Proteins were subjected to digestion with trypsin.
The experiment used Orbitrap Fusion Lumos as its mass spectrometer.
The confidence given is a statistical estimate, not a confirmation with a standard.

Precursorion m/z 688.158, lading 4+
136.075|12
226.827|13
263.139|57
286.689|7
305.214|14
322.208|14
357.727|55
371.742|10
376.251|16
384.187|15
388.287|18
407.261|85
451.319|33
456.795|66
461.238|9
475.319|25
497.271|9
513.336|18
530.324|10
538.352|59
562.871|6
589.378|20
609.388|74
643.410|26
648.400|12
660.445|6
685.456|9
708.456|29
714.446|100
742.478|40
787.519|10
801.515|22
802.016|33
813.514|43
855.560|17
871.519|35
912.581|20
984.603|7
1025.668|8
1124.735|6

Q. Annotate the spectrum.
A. y1 +K[TMTpro] = 451.319, y2 +S = 538.352, y3 +A = 609.388, y4 +V = 708.456, y5 +Y = 871.519, y6 +I = 984.603, b1 +[TMTpro]-A = 376.251, b3 +PG = 530.324, b4 +L = 643.410, b5 +A = 714.446, b6 +V = 813.514, b7 +V = 912.581, b8 +L = 1025.668, b9 +V = 1124.735, int YV = 263.139, int PASQ = 384.187, int PASQI = 497.271, Imm-Y = 136.075, cleaved tag = 305.214

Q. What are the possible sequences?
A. [TMTpro]-APGLAVVLVGSNPASQIYVASK[TMTpro]
Estimated probability: 0.99

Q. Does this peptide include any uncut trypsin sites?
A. No site was missed.

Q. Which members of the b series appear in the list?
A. b1, b3, b4, b5, b6, b7, b8 and b9.

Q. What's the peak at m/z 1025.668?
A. m/z 1025.668 corresponds to b8, i.e. the first 8 residues (APGLAVVL), charge 1+.